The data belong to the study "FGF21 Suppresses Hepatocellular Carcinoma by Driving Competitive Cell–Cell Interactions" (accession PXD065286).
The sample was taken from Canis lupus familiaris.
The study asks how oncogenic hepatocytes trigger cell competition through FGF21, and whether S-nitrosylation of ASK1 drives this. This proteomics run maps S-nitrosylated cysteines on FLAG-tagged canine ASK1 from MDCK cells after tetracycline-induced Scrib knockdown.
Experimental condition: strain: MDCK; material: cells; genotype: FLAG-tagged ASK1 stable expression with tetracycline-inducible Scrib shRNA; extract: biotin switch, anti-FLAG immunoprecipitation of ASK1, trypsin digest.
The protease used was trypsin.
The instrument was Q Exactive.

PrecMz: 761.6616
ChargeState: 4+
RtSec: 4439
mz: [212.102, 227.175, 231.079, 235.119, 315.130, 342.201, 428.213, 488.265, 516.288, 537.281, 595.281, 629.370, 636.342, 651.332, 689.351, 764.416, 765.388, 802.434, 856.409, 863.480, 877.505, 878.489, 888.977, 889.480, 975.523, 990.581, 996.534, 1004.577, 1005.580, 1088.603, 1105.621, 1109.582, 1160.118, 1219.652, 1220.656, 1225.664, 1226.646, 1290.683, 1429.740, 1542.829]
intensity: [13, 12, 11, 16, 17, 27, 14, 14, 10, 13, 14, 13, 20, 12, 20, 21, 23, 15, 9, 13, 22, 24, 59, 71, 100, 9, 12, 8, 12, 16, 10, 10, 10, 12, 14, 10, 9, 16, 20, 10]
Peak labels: 537.281 y4 | 636.342 y5 +V | 765.388 y6 +E | 975.523 y8 +PL | 488.265 y8²⁺ | 1088.603 y9 +L | 1225.664 y10 +H | 1429.740 y12 +GF | 1542.829 y13 +L | 888.977 y15²⁺ +PH | 1109.582 y20²⁺ | 1160.118 y21²⁺ +T | 227.175 b2 +LL | 342.201 b3 +D | 235.119 PH internal | 315.130 DAQ internal | 428.213 LDAQ internal | 689.351 PHLGFH internal | 889.480 y15²⁺ M+1
What it could be:
* LLDAQLATGGIVDPHLGFHLPLEVAYQR	0.99
Modified residues: none; Chemical formula: C140H219N37O39; Calculated mass: 3042.6291 Da; Precursor error: -3.9 ppm; Neutral mass: 3042.617 Da; Residues whose order the peaks leave open: A4-A7, G9-D13, P14-H15, G17-F18, P21-L22, A25-R28